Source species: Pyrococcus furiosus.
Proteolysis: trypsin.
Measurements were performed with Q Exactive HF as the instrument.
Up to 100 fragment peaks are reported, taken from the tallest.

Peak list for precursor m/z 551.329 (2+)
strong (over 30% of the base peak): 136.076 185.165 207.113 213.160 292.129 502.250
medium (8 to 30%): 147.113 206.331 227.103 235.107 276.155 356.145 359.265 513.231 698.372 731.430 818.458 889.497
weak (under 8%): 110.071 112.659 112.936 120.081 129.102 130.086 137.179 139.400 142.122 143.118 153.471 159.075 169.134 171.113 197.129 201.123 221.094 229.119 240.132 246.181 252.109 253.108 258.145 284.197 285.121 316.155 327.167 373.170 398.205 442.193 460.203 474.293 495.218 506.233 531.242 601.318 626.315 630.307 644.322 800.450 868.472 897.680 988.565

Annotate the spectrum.
129.10 -> y1-H2O; 130.09 -> y1-NH3; 147.11 -> y1; 185.17 -> a2; 213.16 -> b2; 240.13 -> internal VAS-H2O; 246.18 -> y2; 258.15 -> internal VAS; 284.20 -> b3; 359.27 -> y3; 373.17 -> internal GSID; 474.29 -> y4; 731.43 -> y7; 800.45 -> y8-H2O; 818.46 -> y8; 889.50 -> y9; 988.57 -> y10

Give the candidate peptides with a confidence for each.
IVASGSIDLVK [0.99]

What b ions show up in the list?
b2 and b3.

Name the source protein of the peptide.
Fe-S cluster assembly ATPase SufC (sufC, A0A5C0XRP1), residues 218 to 228.

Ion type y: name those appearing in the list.
y1, y2, y3, y4, y7, y8, y9 and y10.

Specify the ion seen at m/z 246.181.
Assignment for m/z 246.181: y2, i.e. the last 2 residues (VK), charge 1+.